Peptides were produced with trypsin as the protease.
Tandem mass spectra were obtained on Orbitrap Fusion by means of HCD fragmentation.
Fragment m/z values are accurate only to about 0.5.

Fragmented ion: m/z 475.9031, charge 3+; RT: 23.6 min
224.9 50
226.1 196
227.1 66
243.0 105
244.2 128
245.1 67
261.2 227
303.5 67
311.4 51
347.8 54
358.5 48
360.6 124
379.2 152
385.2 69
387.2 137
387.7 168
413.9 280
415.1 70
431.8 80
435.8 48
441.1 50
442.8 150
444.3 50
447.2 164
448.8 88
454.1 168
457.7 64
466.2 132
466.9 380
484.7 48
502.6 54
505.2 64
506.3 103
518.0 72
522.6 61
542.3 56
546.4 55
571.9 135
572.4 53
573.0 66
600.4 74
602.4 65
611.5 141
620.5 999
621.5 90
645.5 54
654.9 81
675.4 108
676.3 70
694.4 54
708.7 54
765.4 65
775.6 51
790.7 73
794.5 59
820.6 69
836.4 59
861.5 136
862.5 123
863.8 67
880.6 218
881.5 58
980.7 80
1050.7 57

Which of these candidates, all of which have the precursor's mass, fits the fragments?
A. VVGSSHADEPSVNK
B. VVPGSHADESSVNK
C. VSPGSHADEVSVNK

Option C, VSPGSHADEVSVNK. Looking at matched b and y ions, we get 4 for A, 3 for B and 11 for C.

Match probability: 99%
Peak assignments: 243.0 = y2-H2O+; 244.2 = y2-NH3+; 261.2 = y2+; 413.9 = y12+++; 447.2 = y4+; 546.4 = y5+; 571.9 = y11++; 611.5 = y12-H2O++; 620.5 = y12++; 654.9 = y13-H2O++; 675.4 = y6+; 861.5 = y8+; 880.6 = b9+; 881.5 = b9+ M+1